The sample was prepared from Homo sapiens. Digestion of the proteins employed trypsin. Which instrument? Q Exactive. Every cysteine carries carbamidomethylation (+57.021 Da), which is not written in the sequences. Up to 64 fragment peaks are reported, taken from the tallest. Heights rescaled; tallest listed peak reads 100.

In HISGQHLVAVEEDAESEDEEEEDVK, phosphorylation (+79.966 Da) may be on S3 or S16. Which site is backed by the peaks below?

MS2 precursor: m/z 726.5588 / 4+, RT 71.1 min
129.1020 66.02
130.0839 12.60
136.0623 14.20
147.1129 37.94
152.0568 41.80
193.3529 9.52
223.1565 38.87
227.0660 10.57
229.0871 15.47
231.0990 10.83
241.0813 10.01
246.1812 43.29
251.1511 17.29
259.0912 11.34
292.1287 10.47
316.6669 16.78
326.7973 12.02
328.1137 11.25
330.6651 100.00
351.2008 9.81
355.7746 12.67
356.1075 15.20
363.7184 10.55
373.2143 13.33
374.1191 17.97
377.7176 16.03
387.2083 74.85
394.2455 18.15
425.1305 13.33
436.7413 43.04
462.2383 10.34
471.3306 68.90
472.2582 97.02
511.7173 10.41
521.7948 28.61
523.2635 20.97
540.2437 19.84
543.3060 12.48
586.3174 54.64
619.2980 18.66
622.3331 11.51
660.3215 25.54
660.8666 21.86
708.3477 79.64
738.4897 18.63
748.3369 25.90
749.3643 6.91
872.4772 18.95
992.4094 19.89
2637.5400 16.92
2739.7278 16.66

Localization to S16 is in line with b6^2 at 330.6651, b9^2 at 472.2582 and b13^2 at 708.3477; localization to S3 is not. The modification is assigned to S16: HISGQHLVAVEEDAES(ph)EDEEEEDVK.

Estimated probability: 99%
Matched peaks: b6^2 = 330.6651, b9^2 = 472.2582, b13^2 = 708.3477, b7^2 = 387.2083, y1-H2O = 129.1020, b11^2 = 586.3174, y2 = 246.1812, b8^2 = 436.7413, a2 = 223.1565, y1 = 147.1129, b10^2 = 521.7948, y6 = 748.3369, b6 = 660.3215, b5 = 523.2635, y8 = 992.4094, b8 = 872.4772, y5 = 619.2980, int EED = 374.1191, b2 = 251.1511, int EED-H2O = 356.1075, y1-NH3 = 130.0839, int EE = 259.0912, int EE-CO = 231.0990, int EE-H2O = 241.0813